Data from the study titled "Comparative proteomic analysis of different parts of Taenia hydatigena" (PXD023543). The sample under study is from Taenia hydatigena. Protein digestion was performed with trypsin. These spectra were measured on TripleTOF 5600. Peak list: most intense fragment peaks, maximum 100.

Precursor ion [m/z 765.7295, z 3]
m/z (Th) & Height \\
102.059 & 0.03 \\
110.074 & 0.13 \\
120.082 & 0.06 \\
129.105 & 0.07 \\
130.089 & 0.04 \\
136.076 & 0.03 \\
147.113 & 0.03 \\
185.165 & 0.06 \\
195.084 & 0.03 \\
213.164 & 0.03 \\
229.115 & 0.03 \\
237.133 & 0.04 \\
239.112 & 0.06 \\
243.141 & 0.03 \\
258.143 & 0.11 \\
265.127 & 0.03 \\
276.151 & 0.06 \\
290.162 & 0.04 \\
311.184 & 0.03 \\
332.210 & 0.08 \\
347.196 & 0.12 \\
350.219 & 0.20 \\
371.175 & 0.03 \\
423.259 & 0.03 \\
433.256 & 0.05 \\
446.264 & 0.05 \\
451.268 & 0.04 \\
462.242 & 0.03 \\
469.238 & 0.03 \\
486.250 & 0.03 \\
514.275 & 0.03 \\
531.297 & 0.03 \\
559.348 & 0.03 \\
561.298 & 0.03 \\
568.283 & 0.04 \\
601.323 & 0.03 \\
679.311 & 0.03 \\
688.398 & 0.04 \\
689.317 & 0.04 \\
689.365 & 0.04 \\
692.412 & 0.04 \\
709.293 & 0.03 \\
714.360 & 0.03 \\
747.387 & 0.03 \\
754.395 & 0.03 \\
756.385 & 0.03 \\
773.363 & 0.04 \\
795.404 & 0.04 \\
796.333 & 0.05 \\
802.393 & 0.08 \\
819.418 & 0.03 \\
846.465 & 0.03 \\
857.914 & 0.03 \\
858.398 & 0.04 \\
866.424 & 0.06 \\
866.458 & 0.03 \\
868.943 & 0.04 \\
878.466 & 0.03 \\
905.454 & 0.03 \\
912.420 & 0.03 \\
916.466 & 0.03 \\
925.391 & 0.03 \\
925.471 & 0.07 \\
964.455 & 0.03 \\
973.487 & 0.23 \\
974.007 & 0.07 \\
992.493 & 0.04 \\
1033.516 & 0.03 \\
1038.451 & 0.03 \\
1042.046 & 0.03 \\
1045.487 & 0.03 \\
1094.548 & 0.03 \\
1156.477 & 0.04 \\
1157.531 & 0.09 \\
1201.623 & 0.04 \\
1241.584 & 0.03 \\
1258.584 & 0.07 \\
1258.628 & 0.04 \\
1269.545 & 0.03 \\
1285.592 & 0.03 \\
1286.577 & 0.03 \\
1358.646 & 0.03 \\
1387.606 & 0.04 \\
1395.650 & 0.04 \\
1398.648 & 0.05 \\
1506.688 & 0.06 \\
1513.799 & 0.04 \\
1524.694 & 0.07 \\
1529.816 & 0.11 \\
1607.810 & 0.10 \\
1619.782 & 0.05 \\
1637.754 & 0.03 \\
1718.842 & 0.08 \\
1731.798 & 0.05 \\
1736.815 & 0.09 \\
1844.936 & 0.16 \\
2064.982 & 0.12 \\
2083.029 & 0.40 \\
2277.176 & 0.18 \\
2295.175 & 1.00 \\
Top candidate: LVHTLQGETDRLEDELVAEK
Posterior probability: 0.99
Lower-ranked matches: none found
PTMs: none
Calculated mass: 2294.1754 Da
Bond coverage: 13 of 19
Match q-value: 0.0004
Protein match: Tropomyosin (TcWFU_002637, A0ABR4Q7U8)
Location: 245-264
Peak annotations: precursor 2295.18; y(18) 2083.03; y(17)++ 973.49; b(3) 350.22; y(16) 1844.94; imm(H) 110.07; y(18)-H2O 2064.98; y(3) 347.20; y(2)-H2O 258.14; b(14) 1607.81; b(15) 1736.82; b(3)-H2O 332.21; b(15)-H2O 1718.84; y(14)++ 802.39; b(16)++ 925.47; a(2) 185.17; y(2) 276.15; internal HT 239.11; y(15)++ 866.42; b(4)-H2O 433.26; y(4) 446.26; y(10) 1201.62; b(15)++ 868.94; b(6) 692.41; b(4) 451.27; y(6) 688.40; b(14)-H2O++ 795.40; internal VH 237.13; b(2) 213.16; y(1) 147.11; y(10)++ 601.32; b(10) 1094.55; y(9)-H2O++ 514.28; y(18)-NH3++ 1033.52; b(8) 878.47; b(16)-H2O++ 916.47; y(5) 559.35; y(15)-NH3++ 857.91